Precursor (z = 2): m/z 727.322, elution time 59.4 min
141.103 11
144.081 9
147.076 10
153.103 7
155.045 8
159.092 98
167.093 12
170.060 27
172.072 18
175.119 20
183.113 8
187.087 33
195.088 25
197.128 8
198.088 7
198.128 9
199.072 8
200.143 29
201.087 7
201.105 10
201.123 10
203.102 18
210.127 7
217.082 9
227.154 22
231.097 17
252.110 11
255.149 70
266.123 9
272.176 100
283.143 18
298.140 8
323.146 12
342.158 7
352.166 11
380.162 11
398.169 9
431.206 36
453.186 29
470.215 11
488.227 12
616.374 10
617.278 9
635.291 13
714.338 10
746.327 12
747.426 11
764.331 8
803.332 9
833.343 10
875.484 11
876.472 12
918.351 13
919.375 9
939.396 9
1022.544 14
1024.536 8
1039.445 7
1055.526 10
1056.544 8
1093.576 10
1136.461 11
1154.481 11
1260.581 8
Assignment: WIDTSSEFGHGAF (prob. 95%)
Mods: none
Elemental formula: C67H88N16O21
Cleavages seen: 6 of 12
Fragment assignments: 159.092 (imm. W) | 252.110 (int(GHG)) | 266.123 (int(HGA)) | 272.176 (a2) | 323.146 (int(GHGA)) | 342.158 (int(FGH)) | 431.206 (y4) | 488.227 (y5) | 635.291 (y6) | 746.327 (y7-H2O) | 764.331 (y7) | 833.343 (y8-H2O) | 1039.445 (y10) | 1136.461 (y11-H2O) | 1154.481 (y11)

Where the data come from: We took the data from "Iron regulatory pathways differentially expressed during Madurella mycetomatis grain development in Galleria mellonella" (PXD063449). Derived from Madurella mycetomatis. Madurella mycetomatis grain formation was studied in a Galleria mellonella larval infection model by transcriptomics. Recorded for this sample: strain: MM55; material: mycelia; treatment: iron limitation; time: 7 days; medium: iron-deplete yeast nitrogen base with glucose and glutamine, pH 6.5; extract: SDS lysate, FASP tryptic digest. The digesting enzyme was trypsin. MS instrument: Q Exactive | fragmentation: HCD.